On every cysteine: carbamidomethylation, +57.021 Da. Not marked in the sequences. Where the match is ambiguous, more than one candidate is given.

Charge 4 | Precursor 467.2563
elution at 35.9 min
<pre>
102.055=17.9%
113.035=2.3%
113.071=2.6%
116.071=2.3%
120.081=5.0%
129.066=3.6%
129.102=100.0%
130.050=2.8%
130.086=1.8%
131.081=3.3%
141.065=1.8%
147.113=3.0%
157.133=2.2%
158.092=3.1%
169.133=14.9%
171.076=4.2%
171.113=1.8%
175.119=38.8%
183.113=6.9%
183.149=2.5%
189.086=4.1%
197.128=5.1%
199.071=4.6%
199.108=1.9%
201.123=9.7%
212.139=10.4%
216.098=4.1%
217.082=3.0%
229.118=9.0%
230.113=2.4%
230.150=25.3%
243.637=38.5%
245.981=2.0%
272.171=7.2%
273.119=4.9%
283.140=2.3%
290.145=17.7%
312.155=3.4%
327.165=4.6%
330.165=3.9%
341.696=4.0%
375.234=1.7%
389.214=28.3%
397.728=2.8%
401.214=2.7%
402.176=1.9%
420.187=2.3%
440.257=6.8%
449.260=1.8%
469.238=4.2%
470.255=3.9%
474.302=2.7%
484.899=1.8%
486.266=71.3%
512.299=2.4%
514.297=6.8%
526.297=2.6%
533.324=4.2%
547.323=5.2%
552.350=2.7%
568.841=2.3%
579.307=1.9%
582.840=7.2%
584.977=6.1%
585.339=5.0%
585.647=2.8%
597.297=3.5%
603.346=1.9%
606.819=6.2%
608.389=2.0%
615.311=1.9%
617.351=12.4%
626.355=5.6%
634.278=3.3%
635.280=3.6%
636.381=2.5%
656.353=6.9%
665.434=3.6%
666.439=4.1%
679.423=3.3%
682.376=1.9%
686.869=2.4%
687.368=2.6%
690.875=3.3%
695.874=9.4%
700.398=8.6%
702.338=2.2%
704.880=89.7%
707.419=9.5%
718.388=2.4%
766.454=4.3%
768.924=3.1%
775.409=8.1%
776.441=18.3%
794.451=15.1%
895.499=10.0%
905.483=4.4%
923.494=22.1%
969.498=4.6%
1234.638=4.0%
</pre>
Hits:
1. LDTKPVSRPVASEPVDR [0.99]
Elemental formula: C80H136N24O27
Bond coverage: 14 of 16
Observed mass: 1864.996 Da
What each peak is:
175.119	y1
290.145	y2
389.214	y3
486.266	y4
243.637	y4^2
615.311	y5
702.338	y6
969.498	y9
606.819	y11^2
656.353	y12^2
704.880	y13^2
470.255	y13^3
768.924	y14^2
584.977	y16^3
229.118	b2
330.165	b3
449.260	b8^2
547.323	b10^2
582.840	b11^2
626.355	b12^2
690.875	b13^2
526.297	b15^3
158.092	y1-NH3
273.119	y2-NH3
469.238	y4-NH3
597.297	y5-H2O
695.874	y13-H2O^2
312.155	b3-H2O
617.351	b12-H2O^2
201.123	a2
169.133	internal PV-CO
171.113	internal VA
189.086	internal DT-CO
197.128	internal PV
199.071	internal DT-H2O
212.139	internal TK-H2O
217.082	internal DT
230.150	internal TK
440.257	internal PVSR
636.381	internal PVSRPV
102.055	Imm-E

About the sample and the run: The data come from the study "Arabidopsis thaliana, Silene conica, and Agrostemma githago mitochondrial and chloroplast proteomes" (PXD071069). Experimental condition: organism: Arabidopsis thaliana; strain: Col-0; material: purified chloroplasts from rosette leaves; time: about 9 weeks after sowing; medium: potting mix, short day (10 h light); extract: PreOmics iST lysis, S-trap tryptic digest. Peptides were produced with trypsin as the protease. How were the spectra acquired? On Q Exactive HF, using HCD.